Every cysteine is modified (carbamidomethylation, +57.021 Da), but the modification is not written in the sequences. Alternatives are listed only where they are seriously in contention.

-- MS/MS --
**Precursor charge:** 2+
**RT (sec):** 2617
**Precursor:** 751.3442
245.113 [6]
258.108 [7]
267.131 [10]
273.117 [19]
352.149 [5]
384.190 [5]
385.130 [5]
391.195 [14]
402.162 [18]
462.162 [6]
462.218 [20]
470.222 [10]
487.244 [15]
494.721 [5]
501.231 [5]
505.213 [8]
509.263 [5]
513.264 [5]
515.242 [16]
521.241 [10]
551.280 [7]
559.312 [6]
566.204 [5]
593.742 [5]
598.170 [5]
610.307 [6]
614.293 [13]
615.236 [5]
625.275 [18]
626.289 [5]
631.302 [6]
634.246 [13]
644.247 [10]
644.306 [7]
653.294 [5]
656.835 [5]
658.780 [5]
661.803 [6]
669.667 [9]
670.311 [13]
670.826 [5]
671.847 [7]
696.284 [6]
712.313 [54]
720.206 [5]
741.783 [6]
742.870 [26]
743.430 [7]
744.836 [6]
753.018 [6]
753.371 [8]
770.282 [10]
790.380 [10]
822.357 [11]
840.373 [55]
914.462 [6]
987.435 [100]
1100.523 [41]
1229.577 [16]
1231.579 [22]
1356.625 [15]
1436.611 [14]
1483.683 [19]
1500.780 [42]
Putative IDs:
* SGQELFQSYAEDK	0.99
Modified residues: none | Precursor mass error: +0.4 ppm | Share of listed intensity explained: 49% | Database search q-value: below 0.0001
Ion assignments: 245.113 is y(2)-NH3 | 258.108 is QE internal | 273.117 is b(3) | 385.130 is b(4)-NH3 | 402.162 is b(4) | 462.218 is y(4) | 515.242 is b(5) | 625.275 is y(5) | 644.306 is b(6)-H2O | 670.311 is y(11)-H2O++ | 712.313 is y(6) | 790.380 is b(7) | 822.357 is y(7)-H2O | 840.373 is y(7) | 987.435 is y(8) | 1100.523 is y(9) | 1229.577 is y(10)

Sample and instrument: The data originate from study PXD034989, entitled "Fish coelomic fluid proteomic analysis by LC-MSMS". Proteolysis: trypsin. Data acquired on timsTOF Pro.